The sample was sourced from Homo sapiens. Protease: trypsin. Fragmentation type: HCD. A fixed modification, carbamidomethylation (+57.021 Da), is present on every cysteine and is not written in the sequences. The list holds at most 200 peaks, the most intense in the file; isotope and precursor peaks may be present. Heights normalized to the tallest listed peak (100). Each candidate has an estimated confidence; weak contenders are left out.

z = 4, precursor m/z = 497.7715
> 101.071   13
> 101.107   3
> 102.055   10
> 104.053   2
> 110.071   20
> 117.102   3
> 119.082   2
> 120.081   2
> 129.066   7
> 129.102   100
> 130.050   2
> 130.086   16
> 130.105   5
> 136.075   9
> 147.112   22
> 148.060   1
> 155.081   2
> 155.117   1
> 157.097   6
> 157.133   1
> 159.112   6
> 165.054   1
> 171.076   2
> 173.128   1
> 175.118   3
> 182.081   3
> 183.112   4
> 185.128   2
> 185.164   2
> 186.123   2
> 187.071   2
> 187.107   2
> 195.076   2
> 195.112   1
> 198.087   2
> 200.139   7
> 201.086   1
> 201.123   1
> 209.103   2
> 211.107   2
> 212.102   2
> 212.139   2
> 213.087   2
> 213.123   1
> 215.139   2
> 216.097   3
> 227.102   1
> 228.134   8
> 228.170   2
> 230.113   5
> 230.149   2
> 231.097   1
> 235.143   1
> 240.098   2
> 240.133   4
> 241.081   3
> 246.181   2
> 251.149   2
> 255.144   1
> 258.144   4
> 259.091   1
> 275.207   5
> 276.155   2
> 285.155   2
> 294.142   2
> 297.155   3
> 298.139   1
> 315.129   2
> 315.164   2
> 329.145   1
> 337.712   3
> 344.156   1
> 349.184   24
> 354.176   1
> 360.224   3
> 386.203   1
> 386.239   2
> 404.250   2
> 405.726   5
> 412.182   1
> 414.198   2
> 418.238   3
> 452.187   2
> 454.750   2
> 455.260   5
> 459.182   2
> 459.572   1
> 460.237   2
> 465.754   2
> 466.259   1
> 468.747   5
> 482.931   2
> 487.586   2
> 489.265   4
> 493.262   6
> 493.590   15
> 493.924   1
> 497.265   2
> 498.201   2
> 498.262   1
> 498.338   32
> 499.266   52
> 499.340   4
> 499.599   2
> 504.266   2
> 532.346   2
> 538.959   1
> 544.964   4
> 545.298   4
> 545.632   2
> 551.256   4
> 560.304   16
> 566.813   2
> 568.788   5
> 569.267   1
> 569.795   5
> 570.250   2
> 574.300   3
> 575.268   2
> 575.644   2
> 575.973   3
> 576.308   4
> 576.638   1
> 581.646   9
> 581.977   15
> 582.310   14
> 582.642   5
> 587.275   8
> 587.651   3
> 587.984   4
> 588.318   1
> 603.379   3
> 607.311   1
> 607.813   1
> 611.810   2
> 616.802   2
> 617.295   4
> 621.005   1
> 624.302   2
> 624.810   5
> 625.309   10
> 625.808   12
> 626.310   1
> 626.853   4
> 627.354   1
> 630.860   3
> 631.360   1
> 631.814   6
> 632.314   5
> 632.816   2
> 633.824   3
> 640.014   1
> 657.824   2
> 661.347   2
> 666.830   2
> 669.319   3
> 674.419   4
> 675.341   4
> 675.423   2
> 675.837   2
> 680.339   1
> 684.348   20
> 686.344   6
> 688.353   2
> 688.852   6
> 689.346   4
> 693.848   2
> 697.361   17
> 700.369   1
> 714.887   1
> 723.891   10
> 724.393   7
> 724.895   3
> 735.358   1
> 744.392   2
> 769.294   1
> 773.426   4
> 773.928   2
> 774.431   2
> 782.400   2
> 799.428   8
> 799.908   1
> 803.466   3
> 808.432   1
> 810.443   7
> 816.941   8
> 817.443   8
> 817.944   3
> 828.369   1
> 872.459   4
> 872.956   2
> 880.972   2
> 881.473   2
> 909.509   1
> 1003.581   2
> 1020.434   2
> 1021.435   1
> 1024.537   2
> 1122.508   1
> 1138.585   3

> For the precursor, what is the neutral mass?
M = (m/z − 1.00728) × 4 = 1987.057 Da.

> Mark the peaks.
147.112 (y1), 275.207 (y2), 404.250 (y3), 532.346 (y4), 603.379 (y5), 674.419 (y6), 337.712 (y6^2), 803.466 (y7), 1003.581 (y9), 566.813 (y10^2), 630.860 (y11^2), 723.891 (y13^2), 482.931 (y13^3), 773.426 (y14^2), 816.941 (y15^2), 544.964 (y15^3), 880.972 (y16^2), 587.651 (y16^3), 465.754 (y17^4), 129.066 (b2), 228.134 (b3), 657.824 (b13^2), 129.102 (y1-18), 130.086 (y1-17), 386.239 (y3-18), 714.887 (y13-18^2), 808.432 (y15-17^2), 872.459 (y16-17^2), 684.348 (b14-18^2), 101.071 (a2), 200.139 (a3), 285.155 (internal-GVQ), 297.155 (internal-VQS-18), 315.164 (internal-VQS), 101.107 (immonium K), 102.055 (immonium E), 130.105 (y1-18+i), 545.298 (y15^3+i), 545.632 (y15^3+2i), 587.984 (y16^3+i), 588.318 (y16^3+2i), 631.360 (y11^2+i), 675.423 (y6+i), 724.393 (y13^2+i), 724.895 (y13^2+2i), 773.928 (y14^2+i), 774.431 (y14^2+2i), 817.443 (y15^2+i), 817.944 (y15^2+2i), 872.956 (y16-17^2+i), 881.473 (y16^2+i)

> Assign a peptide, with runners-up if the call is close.
AGVQSVGEKESLEAAKEKK 99%